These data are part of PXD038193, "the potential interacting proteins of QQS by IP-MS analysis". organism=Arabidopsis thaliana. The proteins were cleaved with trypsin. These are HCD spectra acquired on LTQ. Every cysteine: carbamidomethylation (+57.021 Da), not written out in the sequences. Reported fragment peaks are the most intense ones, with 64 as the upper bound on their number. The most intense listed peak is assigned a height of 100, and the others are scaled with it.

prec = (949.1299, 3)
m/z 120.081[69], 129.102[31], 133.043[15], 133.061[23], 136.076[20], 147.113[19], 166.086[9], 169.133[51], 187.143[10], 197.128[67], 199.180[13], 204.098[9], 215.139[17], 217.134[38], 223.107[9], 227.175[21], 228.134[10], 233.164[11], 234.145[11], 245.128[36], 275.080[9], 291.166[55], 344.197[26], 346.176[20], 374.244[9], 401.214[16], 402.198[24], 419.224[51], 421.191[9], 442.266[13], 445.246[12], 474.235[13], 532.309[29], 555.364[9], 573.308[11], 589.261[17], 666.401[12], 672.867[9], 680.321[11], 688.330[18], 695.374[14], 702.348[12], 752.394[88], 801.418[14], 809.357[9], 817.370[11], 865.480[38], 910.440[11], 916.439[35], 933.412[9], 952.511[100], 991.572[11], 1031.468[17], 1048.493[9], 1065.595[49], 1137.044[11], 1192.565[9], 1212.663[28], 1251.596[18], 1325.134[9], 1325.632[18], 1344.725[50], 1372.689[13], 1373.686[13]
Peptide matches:
1. VPFTQDIDDKEANCFLSLGYIQGSK 99%
Calculated monoisotopic mass: 2844.3640 Da | Mass error: +1.4 ppm | Cleavages seen: 21 of 24 | Order not fixed by the main ion series: V1-P2, K10-A12
Peak labels:
- 147.113: y1
- 234.145: y2
- 291.166: y3
- 419.224: y4
- 532.309: y5
- 695.374: y6
- 752.394: y7
- 865.480: y8
- 952.511: y9
- 1065.595: y10
- 1212.663: y11
- 1372.689: y12
- 1137.044: y20^2
- 1251.596: y22^2
- 1325.134: y23^2
- 197.128: b2
- 344.197: b3
- 445.246: b4
- 573.308: b5
- 688.330: b6
- 801.418: b7
- 916.439: b8
- 1031.468: b9
- 680.321: b12^2
- 129.102: y1-H2O
- 401.214: y4-H2O
- 402.198: y4-NH3
- 1192.565: y21-NH3^2
- 169.133: a2
- 217.134: PF-CO internal
- 245.128: PF internal
- 275.080: NC internal
- 346.176: PFT internal
- 421.191: CFL internal
- 474.235: PFTQ internal
- 589.261: PFTQD internal
- 702.348: PFTQDI internal
- 120.081: F immonium
- 133.043: C(cam) immonium
- 136.076: Y immonium
- 1325.632: y23^2 iso1
- 1373.686: y12 iso1